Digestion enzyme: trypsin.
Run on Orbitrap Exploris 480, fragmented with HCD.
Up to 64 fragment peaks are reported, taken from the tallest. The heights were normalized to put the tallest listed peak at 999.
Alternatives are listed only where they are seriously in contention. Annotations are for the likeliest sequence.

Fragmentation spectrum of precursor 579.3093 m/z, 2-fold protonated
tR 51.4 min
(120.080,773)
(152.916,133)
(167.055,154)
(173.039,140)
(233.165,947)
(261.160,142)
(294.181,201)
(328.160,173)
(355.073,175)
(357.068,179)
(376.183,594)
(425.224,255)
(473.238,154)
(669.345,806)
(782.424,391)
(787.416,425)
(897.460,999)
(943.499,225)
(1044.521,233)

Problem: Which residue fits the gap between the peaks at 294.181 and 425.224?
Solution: The spacing comes out at 131.043. That corresponds to methionine (M), residue mass 131.040.

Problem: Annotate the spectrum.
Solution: 294.181 [y(2) +FK] | 425.224 [y(3) +M] | 669.345 [y(5) +PF] | 782.424 [y(6) +L] | 897.460 [y(7) +D] | 1044.521 [y(8) +F] | 261.160 [b(2) +LF] | 376.183 [b(3) +D] | 233.165 [a(2)] | 473.238 [int. FDLP] | 120.080 [imm. F]

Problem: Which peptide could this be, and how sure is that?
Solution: LFDLPFMFK
How sure: confident, 99%

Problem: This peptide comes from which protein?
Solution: DctP family TRAP transporter solute-binding subunit (JQX14_04380, A0A9Q2RTJ6, Pseudosulfitobacter pseudonitzschiae), residues 107 to 115.

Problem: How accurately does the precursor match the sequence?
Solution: theoretical_mz=579.3068; error=+4.3 ppm.

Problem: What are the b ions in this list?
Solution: b2 and b3.

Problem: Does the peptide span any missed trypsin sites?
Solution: No.